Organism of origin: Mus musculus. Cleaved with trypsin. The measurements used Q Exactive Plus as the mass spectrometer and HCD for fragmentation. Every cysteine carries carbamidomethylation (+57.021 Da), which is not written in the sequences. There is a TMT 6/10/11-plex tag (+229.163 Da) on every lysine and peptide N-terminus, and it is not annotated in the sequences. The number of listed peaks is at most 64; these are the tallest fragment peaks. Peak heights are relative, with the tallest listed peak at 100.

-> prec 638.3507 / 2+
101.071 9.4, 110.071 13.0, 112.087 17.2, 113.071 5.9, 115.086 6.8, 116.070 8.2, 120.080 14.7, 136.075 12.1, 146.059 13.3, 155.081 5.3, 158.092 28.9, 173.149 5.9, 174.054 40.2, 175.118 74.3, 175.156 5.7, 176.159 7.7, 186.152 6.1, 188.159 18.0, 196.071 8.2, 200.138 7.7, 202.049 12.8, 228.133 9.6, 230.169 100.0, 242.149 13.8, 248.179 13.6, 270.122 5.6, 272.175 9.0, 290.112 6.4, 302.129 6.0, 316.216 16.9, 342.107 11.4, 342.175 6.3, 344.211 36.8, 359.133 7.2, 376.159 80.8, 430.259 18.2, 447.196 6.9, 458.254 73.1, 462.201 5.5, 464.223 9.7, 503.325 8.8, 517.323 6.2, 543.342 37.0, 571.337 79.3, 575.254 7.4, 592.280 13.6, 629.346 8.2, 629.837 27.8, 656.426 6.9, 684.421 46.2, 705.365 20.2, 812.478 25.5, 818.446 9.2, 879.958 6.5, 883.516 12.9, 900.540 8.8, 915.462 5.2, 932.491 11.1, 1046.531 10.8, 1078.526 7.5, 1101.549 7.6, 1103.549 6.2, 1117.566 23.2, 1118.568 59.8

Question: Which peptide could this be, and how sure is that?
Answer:
1. NNIIQAW[Dioxidation]R: 90%

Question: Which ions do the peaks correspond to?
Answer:
immonium Q 101.071
immonium R-17 112.087
y1-17 158.092
y1 175.118
internal-NI-28 200.138
internal-NI 228.133
cleaved tag 230.169
internal-IQ 242.149
internal-AW[Dioxidation] 290.112
a1 316.216
b1 344.211
y2-17 376.159
a2 430.259
y3-17 447.196
b2 458.254
y3 464.223
a3 543.342
b3 571.337
y4-17 575.254
y4 592.280
prec-18^2 629.346
prec-17^2 629.837
a4 656.426
b4 684.421
y5 705.365
b5 812.478
y6 818.446
b6 883.516
y7-17 915.462
y7 932.491

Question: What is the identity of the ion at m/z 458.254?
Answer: The peak at m/z 458.254 belongs to b2, i.e. the first 2 residues (NN), charge 1+.

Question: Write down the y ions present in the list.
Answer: y1, y3, y4, y5, y6 and y7.

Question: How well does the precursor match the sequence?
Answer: The expected m/z is 638.3540, making the error -5.2 ppm.

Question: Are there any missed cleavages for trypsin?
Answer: Missed sites: 0.